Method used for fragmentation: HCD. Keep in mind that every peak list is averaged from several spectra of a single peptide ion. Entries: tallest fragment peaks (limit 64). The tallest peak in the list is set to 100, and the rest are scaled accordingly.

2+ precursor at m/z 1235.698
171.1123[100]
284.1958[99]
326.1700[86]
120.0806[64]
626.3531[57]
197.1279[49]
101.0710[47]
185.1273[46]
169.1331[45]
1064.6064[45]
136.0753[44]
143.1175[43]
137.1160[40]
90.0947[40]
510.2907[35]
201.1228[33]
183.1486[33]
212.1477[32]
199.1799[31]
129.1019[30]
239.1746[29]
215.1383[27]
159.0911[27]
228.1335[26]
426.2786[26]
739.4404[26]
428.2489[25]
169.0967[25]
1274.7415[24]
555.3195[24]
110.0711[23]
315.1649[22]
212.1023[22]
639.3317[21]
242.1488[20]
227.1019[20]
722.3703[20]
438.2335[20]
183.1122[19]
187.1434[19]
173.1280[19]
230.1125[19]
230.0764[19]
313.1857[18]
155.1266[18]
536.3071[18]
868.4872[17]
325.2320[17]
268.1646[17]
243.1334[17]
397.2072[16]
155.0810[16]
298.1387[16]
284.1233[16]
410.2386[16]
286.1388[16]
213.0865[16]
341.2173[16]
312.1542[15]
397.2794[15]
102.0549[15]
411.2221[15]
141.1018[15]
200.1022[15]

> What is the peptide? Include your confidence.
AVLLGGDILDTQPLPVELAETLGK(+8)
Confidence in the match: secure, 99%
Other possibilities: none

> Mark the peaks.
155.1266 y1 +K(+8)
212.1477 y2 +G
325.2320 y3 +L
426.2786 y4 +T
555.3195 y5 +E
868.4872 y8 +ELA
1064.6064 y10 +PV
1274.7415 y12 +PL
171.1123 b2 +AV
284.1958 b3 +L
397.2794 b4 +L
626.3531 b7 +GGD
137.1160 y1-H2O
143.1175 a2
228.1335 internal LGG
230.0764 internal GGD
286.1388 internal GDI
326.1700 internal PVE
341.2173 internal LLGG
510.2907 internal PVELA
536.3071 internal PLPVE
639.3317 internal PVELAE
101.0710 imm Q
102.0549 imm E

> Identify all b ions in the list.
b2, b3, b4 and b7.